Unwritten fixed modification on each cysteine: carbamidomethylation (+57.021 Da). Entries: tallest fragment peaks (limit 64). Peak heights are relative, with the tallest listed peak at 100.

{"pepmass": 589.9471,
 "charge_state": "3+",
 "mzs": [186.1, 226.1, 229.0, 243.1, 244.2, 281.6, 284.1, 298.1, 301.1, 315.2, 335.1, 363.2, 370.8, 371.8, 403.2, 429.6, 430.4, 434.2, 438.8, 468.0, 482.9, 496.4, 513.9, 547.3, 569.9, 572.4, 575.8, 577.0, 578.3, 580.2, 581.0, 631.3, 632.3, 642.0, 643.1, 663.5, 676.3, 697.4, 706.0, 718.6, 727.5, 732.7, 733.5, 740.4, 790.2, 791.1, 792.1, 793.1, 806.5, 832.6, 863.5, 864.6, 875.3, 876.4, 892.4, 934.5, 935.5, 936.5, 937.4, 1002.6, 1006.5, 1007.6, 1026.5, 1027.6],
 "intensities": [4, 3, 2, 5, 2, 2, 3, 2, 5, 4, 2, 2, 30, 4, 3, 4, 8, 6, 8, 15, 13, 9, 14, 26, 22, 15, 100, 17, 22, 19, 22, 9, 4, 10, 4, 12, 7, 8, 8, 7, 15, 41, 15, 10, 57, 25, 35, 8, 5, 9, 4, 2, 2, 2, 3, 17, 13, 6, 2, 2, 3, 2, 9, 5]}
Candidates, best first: {"NAEQYK(carb)DQADKASTR": 0.30}
Precursor neutral mass: 1766.819 Da
Ions assigned: 186.1 (b2) | 298.1 (b3-NH3) | 315.2 (b3) | 363.2 (y3) | 434.2 (y4) | 438.8 (y8^2+) | 496.4 (y9^2+) | 578.3 (a5) | 663.5 (y11^2+) | 727.5 (y12^2+) | 792.1 (y13^2+) | 876.4 (y8) | 892.4 (b7)

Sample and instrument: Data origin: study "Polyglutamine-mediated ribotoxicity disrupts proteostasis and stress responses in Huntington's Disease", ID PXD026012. The study's record names Homo sapiens and Mus musculus. Sample details: method: CID, ion trap MS/MS peak list (MaxQuant). Digestion enzyme: trypsin. Fragment masses are of low resolution, good to about 0.5 m/z.